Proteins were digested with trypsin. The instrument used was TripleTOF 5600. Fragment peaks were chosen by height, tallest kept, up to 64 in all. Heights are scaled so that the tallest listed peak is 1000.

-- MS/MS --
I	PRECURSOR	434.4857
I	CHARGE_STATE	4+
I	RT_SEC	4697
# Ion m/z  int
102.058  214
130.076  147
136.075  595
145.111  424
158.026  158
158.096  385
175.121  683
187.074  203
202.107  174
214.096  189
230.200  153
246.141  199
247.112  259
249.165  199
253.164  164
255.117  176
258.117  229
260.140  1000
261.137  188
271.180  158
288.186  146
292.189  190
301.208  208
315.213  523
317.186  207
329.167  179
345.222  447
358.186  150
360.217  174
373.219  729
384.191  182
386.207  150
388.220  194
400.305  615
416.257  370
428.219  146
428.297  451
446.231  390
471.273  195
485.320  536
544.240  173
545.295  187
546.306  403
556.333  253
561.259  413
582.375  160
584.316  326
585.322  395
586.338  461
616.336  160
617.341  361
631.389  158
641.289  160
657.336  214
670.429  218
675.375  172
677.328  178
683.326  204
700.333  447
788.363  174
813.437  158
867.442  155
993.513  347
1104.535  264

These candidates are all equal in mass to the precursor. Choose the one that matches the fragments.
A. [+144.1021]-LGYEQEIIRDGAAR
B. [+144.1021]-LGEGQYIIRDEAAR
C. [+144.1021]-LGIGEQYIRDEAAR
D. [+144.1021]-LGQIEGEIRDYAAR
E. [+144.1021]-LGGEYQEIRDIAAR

It's C: [+144.1021]-LGIGEQYIRDEAAR. b and y ion matches: 2 for A, 4 for B, 7 for C, 3 for D and 3 for E.

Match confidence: 99%
Ion assignments: 136.08 = Imm-Y; 175.12 = y1; 230.20 = a1; 315.21 = b2; 400.31 = a3; 428.22 = y4-H2O; 428.30 = b3; 446.23 = y4; 485.32 = b4; 544.24 = y5-NH3; 561.26 = y5; 700.33 = y6-NH3; 813.44 = y7-NH3; 993.51 = y8; 1104.54 = y9-NH3